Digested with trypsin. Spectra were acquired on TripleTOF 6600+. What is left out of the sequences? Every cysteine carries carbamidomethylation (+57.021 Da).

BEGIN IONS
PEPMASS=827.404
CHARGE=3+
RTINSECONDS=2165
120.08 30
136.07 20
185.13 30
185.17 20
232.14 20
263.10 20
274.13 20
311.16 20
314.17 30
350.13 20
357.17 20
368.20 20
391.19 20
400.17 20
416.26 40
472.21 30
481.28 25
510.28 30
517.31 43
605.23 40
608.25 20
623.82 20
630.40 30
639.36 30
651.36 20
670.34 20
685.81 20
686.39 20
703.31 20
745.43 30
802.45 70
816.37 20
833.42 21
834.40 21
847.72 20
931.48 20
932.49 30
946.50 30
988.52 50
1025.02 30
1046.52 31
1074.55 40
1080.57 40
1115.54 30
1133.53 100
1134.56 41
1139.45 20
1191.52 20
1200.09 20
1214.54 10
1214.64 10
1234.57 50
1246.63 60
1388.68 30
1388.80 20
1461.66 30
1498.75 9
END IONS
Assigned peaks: 232.14 [y2 +GR], 416.26 [y4 +AL], 517.31 [y5 +T], 630.40 [y6 +L], 745.43 [y7 +D], 802.45 [y8 +G], 931.48 [y9 +E], 1046.52 [y10 +D], 1133.53 [y11 +S], 1246.63 [y12 +L], 623.82 [y12^2], 314.17 [b3 +ALE], 670.34 [b6 +ELN], 946.50 [b8 +YL], 1074.55 [b9 +Q], 1234.57 [b10 +C], 1115.54 [y11-H2O], 816.37 [b7-NH3], 136.07 [imm Y]
Peptide call: ALEELNYLQCLSDEGDLTALGR
Assignment confidence: 99%
Modifications: only the fixed ones
Chemical formula: C105H170N28O39S
Calculated mass: 2479.1901 Da
Share of listed intensity explained: 43%
Backbone bonds with an ion: 14 of 21
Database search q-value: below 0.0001
Precursor neutral mass: 2479.190 Da
Stretches of unproven order: A1-E3, E4-N6, Y7-L8, A19-L20, G21-R22